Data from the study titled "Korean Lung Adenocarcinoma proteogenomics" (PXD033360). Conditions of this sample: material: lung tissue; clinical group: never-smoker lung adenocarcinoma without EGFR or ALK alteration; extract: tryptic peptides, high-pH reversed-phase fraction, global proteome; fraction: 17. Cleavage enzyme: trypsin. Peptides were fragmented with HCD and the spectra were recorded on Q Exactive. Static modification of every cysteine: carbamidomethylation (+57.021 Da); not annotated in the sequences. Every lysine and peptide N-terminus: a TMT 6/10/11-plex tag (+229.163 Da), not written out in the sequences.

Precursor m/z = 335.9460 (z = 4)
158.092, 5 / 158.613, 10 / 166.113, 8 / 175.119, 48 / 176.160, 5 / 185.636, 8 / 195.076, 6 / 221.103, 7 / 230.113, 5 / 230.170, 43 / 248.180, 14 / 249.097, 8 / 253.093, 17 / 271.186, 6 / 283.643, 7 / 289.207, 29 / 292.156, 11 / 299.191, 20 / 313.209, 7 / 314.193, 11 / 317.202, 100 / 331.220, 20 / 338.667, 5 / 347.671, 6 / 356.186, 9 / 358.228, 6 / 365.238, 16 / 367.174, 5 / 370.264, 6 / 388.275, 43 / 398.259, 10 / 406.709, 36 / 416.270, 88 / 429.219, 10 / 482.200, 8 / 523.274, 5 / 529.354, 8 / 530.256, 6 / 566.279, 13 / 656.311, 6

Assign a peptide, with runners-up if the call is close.
1. SVITQHDRR (confidence 0.99)

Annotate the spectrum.
ion	m/z
y1-NH3+	158.09
y2++	166.11
y1+	175.12
internal TQ	230.11
whole tag	230.17
internal HD	253.09
y4-NH3++	283.64
a1+	289.21
y4++	292.16
y2-H2O+	313.21
y2-NH3+	314.19
b1+	317.20
y2+	331.22
y5-NH3++	347.67
y5++	356.19
internal TQH	367.17
a2+	388.28
b2-H2O+	398.26
y6++	406.71
b2+	416.27
y3-NH3+	429.22
internal TQHD	482.20
b3+	529.35
y4-NH3+	566.28

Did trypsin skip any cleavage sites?
Uncut after R8; total 1.

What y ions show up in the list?
y1, y2, y4, y5 and y6.

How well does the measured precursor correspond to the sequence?
+1.9 ppm, based on a calculated m/z of 335.9454.

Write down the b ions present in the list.
b1, b2 and b3.